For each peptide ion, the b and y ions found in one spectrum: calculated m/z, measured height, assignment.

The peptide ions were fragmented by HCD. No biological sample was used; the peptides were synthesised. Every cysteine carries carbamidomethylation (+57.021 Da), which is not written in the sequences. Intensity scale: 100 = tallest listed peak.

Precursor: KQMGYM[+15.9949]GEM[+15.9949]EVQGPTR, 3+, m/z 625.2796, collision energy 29
175.119 12 y_1
257.161 2 b_2
329.188 5 y_6^2
373.219 5 y_3
378.164 5 b_6^2
388.201 12 b_3
430.241 85 y_4
445.223 2 b_4
467.227 7 y_8^2
471.196 5 b_8^2
544.714 12 b_9^2
558.299 100 y_5
608.286 24 b_5
609.235 20 b_10^2
633.776 2 y_11^2
657.368 32 y_6
658.770 7 b_11^2
755.321 17 b_6
786.410 34 y_7
812.343 10 b_7
933.446 24 y_8
941.386 22 b_8
1088.421 5 b_9
1119.510 5 y_10
1217.464 15 b_10
1316.532 5 b_11

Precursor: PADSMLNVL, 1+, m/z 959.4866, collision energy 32
169.097 13 b_2
231.170 2 y_2
284.124 100 b_3
371.156 67 b_4
502.197 61 b_5
615.281 56 b_6
729.324 62 b_7
828.392 42 b_8

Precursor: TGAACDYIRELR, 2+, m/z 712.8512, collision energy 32
159.076 23 b_2
175.119 47 y_1
230.114 36 b_3
288.203 100 y_2
301.151 12 b_4
417.246 11 y_3
425.251 87 y_6^2
461.181 3 b_5
482.764 7 y_7^2
562.779 4 y_8^2
569.253 4 b_10^2
573.347 3 y_4
576.208 11 b_6
598.298 8 y_9^2
625.795 2 b_11^2
633.817 9 y_10^2
662.327 9 y_11^2
686.431 2 y_5
739.272 3 b_7
849.494 13 y_6
852.356 2 b_8
1008.457 7 b_9
1124.552 2 y_8
1137.499 40 b_10
1250.583 15 b_11

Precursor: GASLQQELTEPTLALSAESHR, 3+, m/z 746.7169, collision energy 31
129.066 8 b_2
175.119 12 y_1
216.098 31 b_3
300.148 4 y_5^2
312.178 4 y_2
329.182 12 b_4
343.664 3 y_6^2
399.210 12 y_3
400.206 10 y_7^2
435.725 4 y_8^2
457.241 12 b_5
492.267 3 y_9^2
528.253 16 y_4
585.299 3 b_6
591.317 70 y_11^2
599.290 29 y_5
655.839 9 y_12^2
686.322 78 y_6
706.362 14 y_13^2
762.904 9 y_14^2
799.406 58 y_7
827.426 15 b_8
870.443 65 y_8
891.455 12 y_16^2
928.473 3 b_9
955.484 3 y_17^2
983.527 18 y_9
1057.516 4 b_10
1084.575 9 y_10
1181.627 100 y_11
1310.670 14 y_12
1411.718 20 y_13

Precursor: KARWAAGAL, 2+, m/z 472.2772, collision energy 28
132.102 43 y_1
203.139 19 y_2
260.160 4 y_3
307.182 2 b_5^2
331.198 2 y_4
342.701 11 b_6^2
356.240 3 b_3
371.211 23 b_7^2
406.730 100 b_8^2
542.320 1 b_4
613.357 13 b_5
684.394 24 b_6
741.415 35 b_7
744.415 8 y_7
812.453 52 b_8
815.452 22 y_8

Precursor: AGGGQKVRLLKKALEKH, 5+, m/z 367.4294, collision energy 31
129.066 5 b_2
156.077 100 y_1
186.087 4 b_3
243.109 1 b_4
263.653 3 y_4^2
284.172 6 y_2
299.171 4 y_5^2
299.669 1 b_7^2
363.219 3 y_6^2
412.603 1 y_10^3
412.935 5 b_12^3
413.214 7 y_3
427.266 19 y_7^2
445.626 4 y_11^3
488.324 7 y_12^3
531.010 2 y_13^3
550.018 6 y_14^3
569.025 1 y_15^3
597.336 9 y_5
598.331 3 b_7
618.899 3 b_12^2
725.430 2 y_6
731.983 2 y_12^2
853.525 1 y_7

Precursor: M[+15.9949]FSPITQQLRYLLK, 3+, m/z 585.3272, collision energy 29
147.113 10 y_1
260.197 6 y_2
295.111 31 b_2
382.143 12 b_3
531.327 4 y_8^2
536.344 2 y_4
581.851 24 y_9^2
638.393 9 y_10^2
686.919 100 y_11^2
691.350 1 b_11^2
692.445 2 y_5
730.435 77 y_12^2
803.969 20 y_13^2
805.529 3 y_6
933.588 3 y_7
1061.647 2 y_8
1162.694 7 y_9

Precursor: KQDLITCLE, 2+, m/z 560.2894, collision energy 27
148.060 55 y_1
257.161 3 b_2
261.145 46 y_2
299.682 4 b_5^2
350.205 5 b_6^2
372.188 6 b_3
421.175 13 y_3
430.221 7 b_7^2
485.272 17 b_4
486.763 2 b_8^2
522.223 28 y_4
598.356 63 b_5
635.307 5 y_5
699.404 29 b_6
748.391 3 y_6
859.434 100 b_7
972.518 49 b_8

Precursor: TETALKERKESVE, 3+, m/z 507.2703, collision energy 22
148.060 18 y_1
231.098 51 b_2
332.145 3 b_3
374.203 1 y_6^2
502.772 2 y_8^2
559.314 5 y_9^2
594.833 11 y_10^2
645.357 100 y_11^2
686.875 17 b_12^2
709.878 9 y_12^2

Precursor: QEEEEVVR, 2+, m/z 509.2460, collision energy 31
175.119 53 y_1
258.108 12 b_2
274.187 60 y_2
373.256 61 y_3
387.151 2 b_3
502.298 82 y_4
631.341 74 y_5
760.384 100 y_6
889.426 23 y_7

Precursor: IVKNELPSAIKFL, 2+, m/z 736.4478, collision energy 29
132.102 3 y_1
213.160 28 b_2
279.170 51 y_2
341.255 7 b_3
407.265 86 y_3
441.258 2 b_8^2
455.298 21 b_4
476.777 7 b_9^2
520.349 13 y_4
533.319 1 b_10^2
566.324 3 y_10^2
584.340 31 b_5
591.386 5 y_5
597.366 6 b_11^2
630.372 92 y_11^2
670.900 43 b_12^2
678.419 5 y_6
679.906 33 y_12^2
697.424 66 b_6
775.471 100 y_7
794.477 4 b_7
881.509 5 b_8
888.555 23 y_8
952.546 33 b_9
1017.598 13 y_9
1065.630 57 b_10
1131.641 50 y_10
1193.725 11 b_11
1259.736 37 y_11
1358.804 3 y_12

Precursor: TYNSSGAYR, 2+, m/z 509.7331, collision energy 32
175.119 6 y_1
265.118 14 b_2
338.182 3 y_2
379.161 4 b_3
466.241 14 y_4
553.273 18 y_5
640.305 32 y_6
754.348 100 y_7
917.411 6 y_8

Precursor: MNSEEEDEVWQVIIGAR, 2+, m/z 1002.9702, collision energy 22
175.119 16 y_1
246.091 11 b_2
246.156 7 y_2
303.178 100 y_3
333.123 6 b_3
416.262 57 y_4
462.165 9 b_4
529.346 61 y_5
591.208 10 b_5
628.414 32 y_6
720.250 10 b_6
756.473 41 y_7
835.277 10 b_7
836.912 1 y_14^2
880.429 7 y_15^2
937.450 2 y_16^2
942.552 87 y_8
964.320 14 b_8
1041.620 27 y_9
1063.388 34 b_9
1170.663 13 y_10
1249.468 12 b_10
1285.690 20 y_11
1377.526 12 b_11
1414.733 16 y_12
1476.595 21 b_12
1543.775 12 y_13
1589.679 16 b_13
1672.818 3 y_14
1702.763 16 b_14
1759.850 5 y_15
1830.821 3 b_16

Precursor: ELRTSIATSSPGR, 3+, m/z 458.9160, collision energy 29
165.100 17 y_3^2
175.119 8 y_1
208.616 4 y_4^2
232.140 4 y_2
252.132 3 y_5^2
294.161 5 b_5^2
302.656 8 y_6^2
329.193 71 y_3
350.703 3 b_6^2
386.222 7 b_7^2
399.235 2 b_3
416.225 64 y_4
436.745 5 b_8^2
438.233 2 y_9^2
500.283 2 b_4
503.257 100 y_5
566.807 3 y_11^2
587.315 54 b_5
604.305 81 y_6
623.349 1 y_12^2
675.342 30 y_7
700.399 62 b_6
771.436 47 b_7
872.484 6 b_8
959.516 1 b_9